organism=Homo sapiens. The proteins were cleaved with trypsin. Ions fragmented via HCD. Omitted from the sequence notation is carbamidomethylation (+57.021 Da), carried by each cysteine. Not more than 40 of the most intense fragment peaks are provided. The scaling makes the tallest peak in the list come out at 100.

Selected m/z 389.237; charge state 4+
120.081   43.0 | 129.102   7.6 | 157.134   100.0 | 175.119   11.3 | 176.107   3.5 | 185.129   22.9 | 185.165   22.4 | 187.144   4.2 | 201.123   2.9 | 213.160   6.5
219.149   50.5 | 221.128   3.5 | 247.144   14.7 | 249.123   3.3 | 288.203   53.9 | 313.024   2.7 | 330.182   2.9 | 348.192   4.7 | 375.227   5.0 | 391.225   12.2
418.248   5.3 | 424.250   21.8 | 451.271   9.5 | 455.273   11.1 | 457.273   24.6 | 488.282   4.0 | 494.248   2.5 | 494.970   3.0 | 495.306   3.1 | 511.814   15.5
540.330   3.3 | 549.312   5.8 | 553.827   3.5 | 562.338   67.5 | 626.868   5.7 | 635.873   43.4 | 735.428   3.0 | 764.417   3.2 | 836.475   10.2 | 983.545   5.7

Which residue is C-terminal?
Arginine (R).

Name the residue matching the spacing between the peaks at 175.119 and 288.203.
Gap: 113.084 | Match: leucine or isoleucine (L/I) | Residue mass: 113.084

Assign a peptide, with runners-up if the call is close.
ALVFTLKHRAEIR (prob. 0.99)

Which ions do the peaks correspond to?
  120.081 F immonium
  157.134 a(2)
  175.119 y(1)
  185.129 b(2)
  185.165 int(LV-28)
  213.160 int(LV)
  219.149 int(VF-28)
  221.128 int(FT-28)
  247.144 int(VF)
  249.123 int(FT)
  288.203 y(2)
  330.182 int(VFT-18)
  348.192 int(VFT)
  375.227 y(9)^3+
  391.225 y(6)^2+
  424.250 y(10)^3+
  455.273 y(7)^2+
  457.273 y(11)^3+
  488.282 y(4)
  494.248 int(HRAE)
  494.970 y(12)^3+
  495.306 y(12)^3+ isotope
  511.814 y(8)^2+
  553.827 y(9)-17^2+
  562.338 y(9)^2+
  626.868 y(10)-18^2+
  635.873 y(10)^2+
  764.417 y(6)-17